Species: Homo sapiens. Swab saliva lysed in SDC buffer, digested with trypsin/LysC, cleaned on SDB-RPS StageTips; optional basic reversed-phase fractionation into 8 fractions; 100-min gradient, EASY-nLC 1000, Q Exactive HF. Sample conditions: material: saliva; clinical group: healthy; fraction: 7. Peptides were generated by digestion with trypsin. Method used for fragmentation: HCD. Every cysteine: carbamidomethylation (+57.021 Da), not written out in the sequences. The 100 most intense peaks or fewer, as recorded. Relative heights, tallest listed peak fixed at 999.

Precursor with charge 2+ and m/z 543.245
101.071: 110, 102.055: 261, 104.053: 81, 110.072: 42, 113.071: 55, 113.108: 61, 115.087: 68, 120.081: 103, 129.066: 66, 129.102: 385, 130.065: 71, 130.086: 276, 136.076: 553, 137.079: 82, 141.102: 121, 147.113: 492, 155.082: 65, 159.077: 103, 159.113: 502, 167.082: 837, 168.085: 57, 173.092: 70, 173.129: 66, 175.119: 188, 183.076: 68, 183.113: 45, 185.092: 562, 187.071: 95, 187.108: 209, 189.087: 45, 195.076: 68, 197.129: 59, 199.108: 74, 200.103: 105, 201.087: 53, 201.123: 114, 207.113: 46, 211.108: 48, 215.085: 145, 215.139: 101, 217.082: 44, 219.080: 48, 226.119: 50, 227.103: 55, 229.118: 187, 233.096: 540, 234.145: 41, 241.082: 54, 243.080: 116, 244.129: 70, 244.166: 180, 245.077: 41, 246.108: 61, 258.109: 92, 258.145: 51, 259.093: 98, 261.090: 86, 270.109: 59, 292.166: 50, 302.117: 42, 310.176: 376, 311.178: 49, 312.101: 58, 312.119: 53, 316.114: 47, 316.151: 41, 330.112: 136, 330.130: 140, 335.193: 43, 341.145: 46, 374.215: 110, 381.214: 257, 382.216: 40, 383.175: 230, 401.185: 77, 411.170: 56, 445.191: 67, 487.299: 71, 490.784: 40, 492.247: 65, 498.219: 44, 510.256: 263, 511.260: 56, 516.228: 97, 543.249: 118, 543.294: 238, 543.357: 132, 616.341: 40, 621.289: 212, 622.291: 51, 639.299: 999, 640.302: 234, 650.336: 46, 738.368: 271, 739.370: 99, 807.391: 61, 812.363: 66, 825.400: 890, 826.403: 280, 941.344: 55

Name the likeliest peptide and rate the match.
1. EMSVQ(+0.98)EAYK | 99%

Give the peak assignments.
639.30 [y5] | 825.40 [y7] | 136.08 [imm Y] | 233.10 [a2] | 159.11 [SV-CO internal] | 147.11 [y1] | 129.10 [y1-H2O] | 310.18 [y2] | 826.40 [y7 isotope] | 130.09 [y1-NH3] | 738.37 [y6] | 510.26 [y4] | 102.06 [a1] | 381.21 [y3] | 640.30 [y5 isotope] | 621.29 [y5-H2O] | 187.11 [SV internal] | 229.12 [VQ(+0.98) internal] | 330.13 [Q(+0.98)EA internal] | 330.11 [b3-H2O] | 543.25 [prec++] | 243.08 [b2-H2O] | 201.12 [VQ(+0.98)-CO internal] | 739.37 [y6 isotope] | 259.09 [Q(+0.98)E internal] | 261.09 [b2] | 137.08 [imm Y isotope] | 104.05 [imm M] | 173.09 [EA-CO internal] | 183.08 [EA-H2O internal] | 445.19 [SVQ(+0.98)E internal] | 492.25 [y4-H2O] | 807.39 [y7-H2O] | 511.26 [y4 isotope] | 241.08 [Q(+0.98)E-H2O internal] | 312.12 [Q(+0.98)EA-H2O internal] | 201.09 [EA internal] | 622.29 [y5-H2O isotope] | 292.17 [y2-H2O] | 311.18 [y2 isotope] | 219.08 [MS internal] | 316.15 [SVQ(+0.98) internal] | 382.22 [y3 isotope]

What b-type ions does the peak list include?
b2.

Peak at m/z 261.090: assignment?
Identity of m/z 261.090: b2 - the first 2 residues (EM), charge 1+.

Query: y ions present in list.
y1, y2, y3, y4, y5, y6 and y7.

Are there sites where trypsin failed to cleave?
Missed sites: 0.